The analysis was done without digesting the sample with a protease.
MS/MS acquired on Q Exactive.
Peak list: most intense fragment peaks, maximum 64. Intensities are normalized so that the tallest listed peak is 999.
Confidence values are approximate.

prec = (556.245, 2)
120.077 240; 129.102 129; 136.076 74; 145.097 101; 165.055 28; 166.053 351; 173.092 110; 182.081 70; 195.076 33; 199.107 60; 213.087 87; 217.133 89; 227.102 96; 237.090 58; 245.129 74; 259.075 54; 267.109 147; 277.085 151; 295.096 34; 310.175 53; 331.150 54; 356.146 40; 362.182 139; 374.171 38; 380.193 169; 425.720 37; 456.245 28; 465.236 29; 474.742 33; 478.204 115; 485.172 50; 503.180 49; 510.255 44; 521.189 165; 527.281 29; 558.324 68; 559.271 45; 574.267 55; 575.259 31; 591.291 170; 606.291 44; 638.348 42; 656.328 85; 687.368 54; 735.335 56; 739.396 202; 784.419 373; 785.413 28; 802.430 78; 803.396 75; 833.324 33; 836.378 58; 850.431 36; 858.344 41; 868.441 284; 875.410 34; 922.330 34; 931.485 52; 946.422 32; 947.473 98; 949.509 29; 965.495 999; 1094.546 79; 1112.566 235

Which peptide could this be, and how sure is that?
NPHEIPEEM(+15.99)
Confidence in the match: 0.99

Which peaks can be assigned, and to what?
- y1, 166.053
- y2, 295.096
- y4, 521.189
- b4, 478.204
- b5, 591.291
- b8, 946.422
- y2-H2O, 277.085
- y4-H2O, 503.180
- y7-CH4SO, 836.378
- b2-NH3, 195.076
- b3-H2O, 331.150
- b5-NH3, 574.267
Further peaks fit a co-eluting peptide: FPETKAEKY, 2+, precursor 556.79. Ions: y1 182.081, b2 245.129, y2 310.175, b3 374.171, y4 510.255, y5 638.348, y6 739.396, b7 803.396, y7 868.441, b8 931.485, y8 965.495